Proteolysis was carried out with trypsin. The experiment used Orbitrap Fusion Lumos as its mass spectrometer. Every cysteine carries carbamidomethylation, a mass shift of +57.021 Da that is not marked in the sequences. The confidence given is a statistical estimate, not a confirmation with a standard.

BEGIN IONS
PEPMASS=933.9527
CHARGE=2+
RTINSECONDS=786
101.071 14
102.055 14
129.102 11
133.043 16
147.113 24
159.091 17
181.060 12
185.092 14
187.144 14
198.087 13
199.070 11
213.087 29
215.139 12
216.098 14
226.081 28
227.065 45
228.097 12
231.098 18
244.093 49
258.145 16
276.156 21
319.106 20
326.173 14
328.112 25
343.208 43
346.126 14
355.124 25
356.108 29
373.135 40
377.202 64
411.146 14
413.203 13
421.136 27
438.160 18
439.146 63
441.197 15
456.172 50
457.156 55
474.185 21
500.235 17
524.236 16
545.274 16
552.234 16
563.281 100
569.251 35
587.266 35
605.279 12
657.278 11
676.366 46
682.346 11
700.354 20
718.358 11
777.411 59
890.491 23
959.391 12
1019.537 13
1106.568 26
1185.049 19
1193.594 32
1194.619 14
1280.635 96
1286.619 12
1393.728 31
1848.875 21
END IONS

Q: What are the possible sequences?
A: {"QDETLSSSEITLWTEK": 0.99}

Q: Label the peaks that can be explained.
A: y1 (147.113); y2 (276.156); y3 (377.202); y4 (563.281); y5 (676.366); y6 (777.411); y7 (890.491); y8 (1019.537); y9 (1106.568); y10 (1193.594); y11 (1280.635); y12 (1393.728); b2 (244.093); b3 (373.135); b4 (474.185); b5 (587.266); y1-H2O (129.102); y2-H2O (258.145); y4-H2O (545.274); b2-H2O (226.081); b2-NH3 (227.065); b3-H2O (355.124); b3-NH3 (356.108); b4-H2O (456.172); b4-NH3 (457.156); b5-H2O (569.251); b6-NH3 (657.278); b9-H2O (959.391); b12-H2O (1286.619); a1 (101.071); a2 (216.098); internal TL-CO (187.144); internal ET-H2O (213.087); internal TL (215.139); internal ET (231.098); internal DET-H2O (328.112); internal DET (346.126); imm(E) (102.055); imm(W) (159.091)

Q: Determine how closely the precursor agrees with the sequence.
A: Calculated m/z 933.9520 implies an error of +0.7 ppm.